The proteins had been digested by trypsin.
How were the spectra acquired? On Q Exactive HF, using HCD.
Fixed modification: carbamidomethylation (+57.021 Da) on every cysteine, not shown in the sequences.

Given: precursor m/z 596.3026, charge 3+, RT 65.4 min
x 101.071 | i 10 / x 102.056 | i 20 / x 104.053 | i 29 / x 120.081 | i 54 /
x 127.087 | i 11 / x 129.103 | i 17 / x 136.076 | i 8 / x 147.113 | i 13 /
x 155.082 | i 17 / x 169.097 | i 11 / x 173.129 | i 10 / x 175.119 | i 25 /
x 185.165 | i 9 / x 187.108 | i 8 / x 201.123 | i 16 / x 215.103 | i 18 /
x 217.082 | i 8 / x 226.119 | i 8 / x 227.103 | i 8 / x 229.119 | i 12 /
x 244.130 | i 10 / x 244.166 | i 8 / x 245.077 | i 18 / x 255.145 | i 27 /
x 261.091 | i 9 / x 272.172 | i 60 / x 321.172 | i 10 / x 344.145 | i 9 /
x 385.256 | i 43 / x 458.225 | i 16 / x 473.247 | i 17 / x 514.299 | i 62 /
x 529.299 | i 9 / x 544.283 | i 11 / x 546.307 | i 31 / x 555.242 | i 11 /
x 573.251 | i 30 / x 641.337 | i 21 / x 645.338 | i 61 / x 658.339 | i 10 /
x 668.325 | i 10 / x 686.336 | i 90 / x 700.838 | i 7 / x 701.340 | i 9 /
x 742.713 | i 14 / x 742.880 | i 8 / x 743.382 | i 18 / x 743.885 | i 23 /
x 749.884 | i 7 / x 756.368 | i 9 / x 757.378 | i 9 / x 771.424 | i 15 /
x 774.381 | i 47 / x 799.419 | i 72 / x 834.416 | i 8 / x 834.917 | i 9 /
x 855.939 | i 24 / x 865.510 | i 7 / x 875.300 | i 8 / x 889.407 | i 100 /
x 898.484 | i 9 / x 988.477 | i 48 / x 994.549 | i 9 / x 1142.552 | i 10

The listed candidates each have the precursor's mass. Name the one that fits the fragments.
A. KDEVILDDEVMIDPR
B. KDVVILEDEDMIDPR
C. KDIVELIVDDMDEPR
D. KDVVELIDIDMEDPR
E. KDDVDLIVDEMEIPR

E, which is KDDVDLIVDEMEIPR. Match counts for b and y ions: 4 for A, 3 for B, 3 for C, 3 for D and 15 for E.

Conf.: 99%
Annotation: {"imm E": 102.056, "imm M": 104.053, "y1": 175.119, "internal DV-CO": 187.108, "internal DL-CO": 201.123, "internal DV": 215.103, "internal DE-CO": 217.082, "b2-H2O": 226.119, "b2-NH3": 227.103, "internal DL": 229.119, "b2": 244.130, "internal DE": 245.077, "y2-NH3": 255.145, "internal EM": 261.091, "y2": 272.172, "internal VDE": 344.145, "y3": 385.256, "b4": 458.225, "y4": 514.299, "b5-H2O": 555.242, "b5": 573.251, "y5": 645.338, "a6": 658.339, "b6-H2O": 668.325, "b6": 686.336, "y6-H2O": 756.368, "a7": 771.424, "y6": 774.381, "b7": 799.419, "y7": 889.407, "b8": 898.484, "y8": 988.477, "b10": 1142.552}